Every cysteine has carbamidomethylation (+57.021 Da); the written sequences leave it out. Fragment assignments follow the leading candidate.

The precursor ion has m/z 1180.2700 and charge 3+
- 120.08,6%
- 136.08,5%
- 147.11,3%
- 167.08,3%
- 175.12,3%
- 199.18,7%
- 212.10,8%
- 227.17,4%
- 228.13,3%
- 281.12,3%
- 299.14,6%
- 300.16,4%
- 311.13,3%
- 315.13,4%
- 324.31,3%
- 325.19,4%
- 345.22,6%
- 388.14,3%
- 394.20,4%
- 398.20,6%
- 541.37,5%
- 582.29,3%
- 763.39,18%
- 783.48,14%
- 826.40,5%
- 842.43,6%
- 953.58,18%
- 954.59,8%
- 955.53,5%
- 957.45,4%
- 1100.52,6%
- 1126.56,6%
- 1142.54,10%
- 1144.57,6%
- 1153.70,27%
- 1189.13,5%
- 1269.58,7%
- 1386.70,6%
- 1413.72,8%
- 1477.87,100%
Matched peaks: immonium F at 120.08, y1 at 175.12, int IL-CO at 199.18, int PN at 212.10, int IL at 227.17, int NI at 228.13, int LDA at 300.16, int PNI at 325.19, y3 at 345.22, y7 at 783.48, y9 at 953.58, y11 at 1153.70, b12 at 1269.58, y14 at 1477.87
Leading candidate: LEEAGVDGVHFDVM(ox)DGQFVPNISIGLPILDAVR (confidence 60%) / none of these (confidence 40%)
Measured neutral mass: 3537.788 Da

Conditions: Species: Staphylococcus aureus. The protease used was trypsin. Recorded on Orbitrap Fusion Lumos.